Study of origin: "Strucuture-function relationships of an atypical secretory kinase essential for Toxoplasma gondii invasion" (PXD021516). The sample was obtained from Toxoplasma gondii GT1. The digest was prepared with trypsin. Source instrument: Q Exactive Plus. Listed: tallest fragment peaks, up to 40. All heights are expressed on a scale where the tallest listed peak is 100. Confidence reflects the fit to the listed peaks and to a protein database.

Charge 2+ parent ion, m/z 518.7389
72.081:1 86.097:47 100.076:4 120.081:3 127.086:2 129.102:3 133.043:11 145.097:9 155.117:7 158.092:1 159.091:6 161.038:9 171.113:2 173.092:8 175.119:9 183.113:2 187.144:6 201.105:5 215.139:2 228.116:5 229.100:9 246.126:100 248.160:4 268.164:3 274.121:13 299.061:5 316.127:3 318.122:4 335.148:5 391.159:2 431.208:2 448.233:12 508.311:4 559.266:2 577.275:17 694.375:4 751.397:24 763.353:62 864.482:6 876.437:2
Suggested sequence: C(+57.02)IWEIC(+57.02)R - 99%
PTMs: carbamidomethylation on C1 and carbamidomethylation on C6
Elemental formula: C44H69N13O12S2
Explained intensity: 70%
Bond coverage: 6 of 6
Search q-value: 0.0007
Protein's organism: Toxoplasma gondii
Precursor neutral mass: 1035.463 Da
Residues the ladder does not order: none
Ion assignments: 86.10: immonium L/I | 133.04: a1 | 158.09: y1-NH3 | 159.09: immonium W | 175.12: y1 | 246.13: a2 | 274.12: b2 | 316.13: internal-WE | 318.12: y2-NH3 | 335.15: y2 | 431.21: y3-NH3 | 448.23: y3 | 559.27: y4-H2O | 577.28: y4 | 763.35: y5 | 876.44: y6